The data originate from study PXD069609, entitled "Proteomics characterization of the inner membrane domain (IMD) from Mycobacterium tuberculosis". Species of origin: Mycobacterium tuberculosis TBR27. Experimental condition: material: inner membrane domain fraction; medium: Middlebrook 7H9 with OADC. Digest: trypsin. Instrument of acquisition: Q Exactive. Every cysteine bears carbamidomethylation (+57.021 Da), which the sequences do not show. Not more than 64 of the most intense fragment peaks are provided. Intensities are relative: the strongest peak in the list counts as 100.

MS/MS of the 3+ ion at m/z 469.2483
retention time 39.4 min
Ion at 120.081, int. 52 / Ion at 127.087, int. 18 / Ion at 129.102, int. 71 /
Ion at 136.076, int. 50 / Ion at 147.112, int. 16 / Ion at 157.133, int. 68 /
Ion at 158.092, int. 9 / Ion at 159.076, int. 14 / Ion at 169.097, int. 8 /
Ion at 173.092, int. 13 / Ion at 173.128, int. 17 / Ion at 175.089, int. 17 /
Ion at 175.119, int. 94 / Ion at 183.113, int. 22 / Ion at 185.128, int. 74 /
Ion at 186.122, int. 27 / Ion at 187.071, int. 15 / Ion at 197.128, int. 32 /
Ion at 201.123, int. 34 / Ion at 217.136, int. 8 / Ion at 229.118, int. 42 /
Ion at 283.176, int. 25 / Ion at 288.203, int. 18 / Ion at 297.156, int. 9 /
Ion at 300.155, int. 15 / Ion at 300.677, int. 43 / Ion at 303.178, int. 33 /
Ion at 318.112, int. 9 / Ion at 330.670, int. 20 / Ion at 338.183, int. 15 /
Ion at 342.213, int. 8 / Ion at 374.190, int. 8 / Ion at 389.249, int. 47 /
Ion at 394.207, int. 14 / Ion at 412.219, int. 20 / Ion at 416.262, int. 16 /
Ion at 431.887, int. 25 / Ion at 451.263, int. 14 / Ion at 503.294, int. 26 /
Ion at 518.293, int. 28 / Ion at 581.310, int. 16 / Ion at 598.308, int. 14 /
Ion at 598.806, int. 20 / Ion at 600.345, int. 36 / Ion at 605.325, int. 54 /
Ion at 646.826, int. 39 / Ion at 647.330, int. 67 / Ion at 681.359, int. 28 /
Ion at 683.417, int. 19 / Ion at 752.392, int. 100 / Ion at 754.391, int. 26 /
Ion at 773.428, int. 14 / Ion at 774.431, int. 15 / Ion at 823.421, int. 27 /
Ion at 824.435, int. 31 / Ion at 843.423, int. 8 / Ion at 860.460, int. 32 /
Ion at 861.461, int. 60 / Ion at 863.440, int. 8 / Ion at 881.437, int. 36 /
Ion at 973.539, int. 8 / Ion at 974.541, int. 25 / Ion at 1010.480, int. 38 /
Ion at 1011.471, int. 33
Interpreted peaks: y1 +R at 175.119, y2 +I at 288.203, y3 +T at 389.249, y4 +E at 518.293, y5 +S at 605.325, y6 +F at 752.392, y7 +E at 881.437, y8 +E at 1010.480, y10++ +GK at 598.308, y11++ +P at 646.826, y1-NH3 at 158.092, y3-H2O++ at 186.122, PGK internal at 283.176, PGKE internal at 412.219, F immonium at 120.081, y10++ 13C at 598.806, y8 13C at 1011.471
Sequence: IPGKEEFSETIR (confidence 99%)
Formula: C62H100N16O21; Mass error: -1.3 ppm; Bond coverage: 10 of 11; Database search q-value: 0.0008; Precursor neutral mass: 1404.723 Da; Order taken from the database: G3-K4